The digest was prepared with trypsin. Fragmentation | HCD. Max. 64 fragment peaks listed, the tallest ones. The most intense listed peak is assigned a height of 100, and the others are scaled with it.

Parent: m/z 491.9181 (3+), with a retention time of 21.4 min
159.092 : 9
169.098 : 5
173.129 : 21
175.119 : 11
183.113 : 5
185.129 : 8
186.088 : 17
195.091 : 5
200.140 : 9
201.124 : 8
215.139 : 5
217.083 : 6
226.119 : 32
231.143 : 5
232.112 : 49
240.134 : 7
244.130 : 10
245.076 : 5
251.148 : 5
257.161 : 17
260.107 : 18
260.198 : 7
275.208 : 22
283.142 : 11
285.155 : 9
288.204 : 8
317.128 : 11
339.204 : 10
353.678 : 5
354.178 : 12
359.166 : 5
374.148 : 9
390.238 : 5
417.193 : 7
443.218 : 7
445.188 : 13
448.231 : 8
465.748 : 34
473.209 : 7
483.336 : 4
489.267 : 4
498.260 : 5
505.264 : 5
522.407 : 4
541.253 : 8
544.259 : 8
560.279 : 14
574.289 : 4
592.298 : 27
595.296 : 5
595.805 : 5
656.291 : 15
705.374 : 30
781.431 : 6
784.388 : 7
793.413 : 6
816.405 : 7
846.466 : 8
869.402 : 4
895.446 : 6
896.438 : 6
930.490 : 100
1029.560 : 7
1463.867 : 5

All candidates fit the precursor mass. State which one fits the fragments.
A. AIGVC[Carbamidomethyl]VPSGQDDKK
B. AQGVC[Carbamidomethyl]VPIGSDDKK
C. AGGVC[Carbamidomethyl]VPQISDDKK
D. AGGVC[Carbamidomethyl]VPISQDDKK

Answer: C

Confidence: 0.99
Annotated peaks:
173.129 → IS-CO internal
183.113 → IS-H2O internal
186.088 → b3
201.124 → IS internal
226.119 → PQ internal
232.112 → VC[Carbamidomethyl]-CO internal
244.130 → y4-H2O(2+)
257.161 → a4
260.107 → VC[Carbamidomethyl] internal
275.208 → y2
285.155 → b4
317.128 → GVC[Carbamidomethyl] internal
339.204 → PQI internal
374.148 → GGVC[Carbamidomethyl] internal
390.238 → y3
417.193 → a5
445.188 → b5
465.748 → y8(2+)
505.264 → y4
544.259 → b6
574.289 → y5-H2O
592.298 → y5
595.296 → y10(2+)
656.291 → PQISDD internal
705.374 → y6
816.405 → y7-NH3
930.490 → y8
1029.560 → y9